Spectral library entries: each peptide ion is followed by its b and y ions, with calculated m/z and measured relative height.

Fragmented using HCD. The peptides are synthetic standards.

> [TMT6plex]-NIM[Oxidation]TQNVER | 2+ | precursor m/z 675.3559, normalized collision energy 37
* '175.119': 100 <y1>
* '344.213': 69 <b1>
* '457.297': 42 <b2>
* '645.331': 40 <y5>
* '746.379': 24 <y6>
* '604.333': 14 <b3>
* '947.482': 12 <b6>
* '304.162': 8 <y2>
* '833.439': 8 <b5>
* '517.273': 7 <y4>
* '705.380': 6 <b4>
* '1175.593': 6 <b8>
* '403.230': 5 <y3>
* '893.415': 5 <y7>
* '1006.499': 5 <y8>
* '1046.550': 5 <b7>

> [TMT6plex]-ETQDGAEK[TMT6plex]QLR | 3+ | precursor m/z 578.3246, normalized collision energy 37
* '515.814': 100 <y7++>
* '703.346': 68 <b4>
* '175.119': 46 <y1>
* '723.385': 32 <b9++>
* '779.927': 31 <b10++>
* '687.881': 26 <y10++>
* '659.356': 23 <b8++>
* '359.213': 18 <b1>
* '760.367': 13 <b5>
* '831.405': 12 <b6>
* '387.263': 11 <y4++>
* '460.260': 11 <b2>
* '960.447': 11 <b7>
* '588.319': 8 <b3>
* '487.303': 7 <y6++>
* '288.203': 5 <y2>
* '637.357': 5 <y9++>
* '1030.621': 5 <y7>
* '1145.648': 5 <y8>
* '573.327': 4 <y8++>
* '902.562': 4 <y5>

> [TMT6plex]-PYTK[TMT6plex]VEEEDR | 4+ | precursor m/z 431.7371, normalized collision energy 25
* '617.827': 100 <y8++>
* '677.274': 80 <y5>
* '776.342': 58 <y6>
* '548.231': 55 <y4>
* '567.304': 39 <y7++>
* '474.800': 30 <b4++>
* '175.119': 26 <y1>
* '490.286': 26 <b2>
* '419.188': 15 <y3>
* '290.146': 13 <y2>
* '524.334': 9 <b5++>
* '588.855': 5 <b6++>
* '388.675': 3 <y6++>
* '653.376': 2 <b7++>

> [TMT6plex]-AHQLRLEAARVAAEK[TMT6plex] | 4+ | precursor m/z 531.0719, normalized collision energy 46
* '376.276': 100 <y1>
* '438.266': 51 <b2>
* '301.207': 38 <b1>
* '647.393': 34 <y4>
* '505.318': 32 <y2>
* '576.355': 30 <y3>
* '539.322': 27 <b7++>
* '283.666': 25 <b3++>
* '643.885': 25 <y10++>
* '522.822': 23 <y8++>
* '566.325': 22 <b3>
* '610.359': 21 <b9++>
* '574.841': 20 <b8++>
* '487.303': 17 <y7++>
* '587.343': 15 <y9++>
* '746.461': 15 <y5>
* '679.409': 13 <b4>
* '418.259': 11 <b5++>
* '219.637': 9 <b2++>
* '459.276': 9 <b10+++>
* '474.801': 3 <b6++>

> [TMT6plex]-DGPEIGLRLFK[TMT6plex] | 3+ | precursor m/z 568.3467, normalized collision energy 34
* '538.363': 100 <y7++>
* '345.197': 43 <b1>
* '628.314': 36 <b4>
* '679.922': 36 <y10++>
* '376.276': 27 <y1>
* '523.344': 26 <y2>
* '534.306': 22 <b8++>
* '636.428': 14 <y3>
* '402.219': 8 <b2>
* '798.419': 8 <b6>
* '741.398': 6 <b5>
* '481.821': 5 <y6++>
* '396.768': 4 <y4++>
* '651.411': 4 <y9++>
* '453.310': 3 <y5++>
* '590.848': 3 <b9++>
* '318.718': 2 <y3++>
* '499.271': 2 <b3>
* '664.382': 2 <b10++>
* '911.504': 2 <b7>
* '262.176': 1 <y2++>

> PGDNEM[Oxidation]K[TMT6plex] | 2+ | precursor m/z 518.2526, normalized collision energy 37
* '376.276': 100 <y1>
* '270.108': 63 <b3>
* '523.311': 54 <y2>
* '155.081': 34 <b2>
* '384.151': 32 <b4>
* '938.445': 28 <y6>
* '652.354': 25 <y3>
* '513.194': 23 <b5>
* '766.397': 17 <y4>
* '881.424': 15 <y5>

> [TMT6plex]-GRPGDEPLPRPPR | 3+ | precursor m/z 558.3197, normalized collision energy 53
* '356.701': 100 <b5++>
* '175.119': 58 <y1>
* '369.224': 55 <y3>
* '712.394': 26 <b5>
* '421.222': 20 <b6++>
* '272.172': 15 <y2>
* '311.693': 14 <y5++>
* '416.761': 13 <y7++>
* '287.192': 12 <b1>
* '443.293': 11 <b2>
* '597.367': 11 <b4>
* '222.150': 10 <b2++>
* '469.748': 10 <b7++>
* '622.378': 9 <y5>
* '526.290': 8 <b8++>
* '481.283': 5 <y8++>

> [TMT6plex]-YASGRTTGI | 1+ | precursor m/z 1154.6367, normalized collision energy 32
* '764.425': 100 <b5>
* '393.234': 71 <b1>
* '464.271': 69 <b2>
* '551.303': 52 <b3>
* '1023.542': 48 <b8>
* '762.410': 32 <y8>
* '608.324': 30 <b4>
* '691.373': 27 <y7>
* '604.341': 22 <y6>
* '865.473': 17 <b6>
* '966.521': 14 <b7>

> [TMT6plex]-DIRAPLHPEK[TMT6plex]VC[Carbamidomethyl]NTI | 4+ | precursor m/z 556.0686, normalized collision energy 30
* '345.197': 100 <b1>
* '516.811': 83 <b7++>
* '626.359': 62 <y14+++>
* '663.708': 30 <b13+++>
* '595.326': 26 <y8++>
* '572.350': 23 <b11+++>
* '539.328': 17 <b10+++>
* '625.694': 13 <b12+++>
* '233.150': 9 <y2>
* '448.282': 9 <b6++>
* '697.391': 9 <b14+++>
* '132.102': 8 <y1>
* '420.242': 6 <b9+++>
* '307.695': 4 <b3++>
* '347.193': 4 <y3>
* '344.877': 2 <b7+++>

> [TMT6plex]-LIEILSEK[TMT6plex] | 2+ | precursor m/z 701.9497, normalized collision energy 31
* '376.276': 100 <y1>
* '343.254': 46 <b1>
* '585.381': 41 <b3>
* '698.465': 39 <b4>
* '705.434': 39 <y4>
* '592.350': 34 <y3>
* '947.561': 33 <y6>
* '1060.645': 30 <y7>
* '818.518': 29 <y5>
* '456.338': 28 <b2>
* '811.549': 26 <b5>
* '1027.624': 24 <b7>
* '505.318': 11 <y2>
* '898.581': 6 <b6>